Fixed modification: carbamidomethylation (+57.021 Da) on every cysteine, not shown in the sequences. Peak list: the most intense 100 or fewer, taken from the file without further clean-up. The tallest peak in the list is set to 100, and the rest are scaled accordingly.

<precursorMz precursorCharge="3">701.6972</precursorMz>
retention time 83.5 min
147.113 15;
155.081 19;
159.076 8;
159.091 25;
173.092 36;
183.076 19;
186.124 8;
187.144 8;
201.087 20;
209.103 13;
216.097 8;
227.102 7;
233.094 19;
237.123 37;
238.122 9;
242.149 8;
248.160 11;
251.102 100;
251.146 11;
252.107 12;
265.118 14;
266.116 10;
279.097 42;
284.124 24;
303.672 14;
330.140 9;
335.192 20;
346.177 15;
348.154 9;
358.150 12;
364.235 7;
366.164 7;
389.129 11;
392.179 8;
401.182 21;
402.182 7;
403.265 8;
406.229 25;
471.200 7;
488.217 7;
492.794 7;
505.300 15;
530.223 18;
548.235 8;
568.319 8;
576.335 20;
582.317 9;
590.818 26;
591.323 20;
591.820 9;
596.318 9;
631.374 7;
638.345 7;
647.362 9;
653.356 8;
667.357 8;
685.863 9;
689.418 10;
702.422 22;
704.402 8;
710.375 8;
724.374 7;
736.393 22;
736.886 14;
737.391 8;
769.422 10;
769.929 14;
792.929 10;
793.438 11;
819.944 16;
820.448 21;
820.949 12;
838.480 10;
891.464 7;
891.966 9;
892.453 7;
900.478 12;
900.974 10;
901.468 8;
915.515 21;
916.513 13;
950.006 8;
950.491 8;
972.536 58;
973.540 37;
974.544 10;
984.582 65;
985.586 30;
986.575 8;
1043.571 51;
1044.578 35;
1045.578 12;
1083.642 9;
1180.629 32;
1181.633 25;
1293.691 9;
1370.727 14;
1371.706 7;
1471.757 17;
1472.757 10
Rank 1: EATYTMLLHAGPEIAVASTK
Probability correct: 99%
Modifications: none
Molecular formula: C93H151N23O30S
Calculated monoisotopic mass: 2102.0718 Da
Bond coverage: 15 of 19
From protein: Glutamine--fructose-6-phosphate aminotransferase [isomerizing] (glmS, Q8DTY0)
Position in protein: 382-401
Protein's organism: Streptococcus mutans
Observed mass: 2102.070 Da
Order not fixed by the main ion series: E1-A2, T3-Y4, M6-L7, P12-E13
Explained peaks: y1 at 147.11; y3-H2O^2 at 159.09; a2 at 173.09; b2-H2O at 183.08; b2 at 201.09; int AVA at 242.15; y2 at 248.16; b3-H2O at 284.12; y3 at 335.19; int TML at 346.18; int TYT-H2O at 348.15; int LLH at 364.24; int TYT at 366.16; y4 at 406.23; y5 at 505.30; b5-H2O at 548.24; y6 at 576.34; y12^2 at 590.82; y12^2 13C at 591.32; y12^2 13C2 at 591.82; y13^2 at 647.36; y7 at 689.42; y15^2 at 769.42; y15^2 13C at 769.93; y16^2 at 819.94; y16^2 13C at 820.45; y16^2 13C2 at 820.95; y9 at 915.52; y9 13C at 916.51; y10 at 972.54; y10 13C at 973.54; y10 13C2 at 974.54; y11 at 1043.57; y11 13C at 1044.58; y11 13C2 at 1045.58; y12 at 1180.63; y12 13C at 1181.63
Likely co-fragmented peptide: DYISANGWVNTLTGDDVPKQVEAGKK, 4+, precursor 702.11. Ions: b2 at 279.10; b3 at 392.18; y4 at 403.27; y6 at 631.37; y9 at 984.58; y10 at 1083.64; y13 at 1370.73

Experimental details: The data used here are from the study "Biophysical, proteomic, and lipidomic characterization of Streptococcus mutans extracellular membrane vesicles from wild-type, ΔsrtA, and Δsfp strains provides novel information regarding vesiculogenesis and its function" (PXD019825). Sampled organism(s): Streptococcus mutans serotype C. Sample details: material: cytoplasmic membrane; medium: Terleckyj defined medium; genotype: wild type. The proteins had been digested by trypsin. Measured on Q Exactive HF.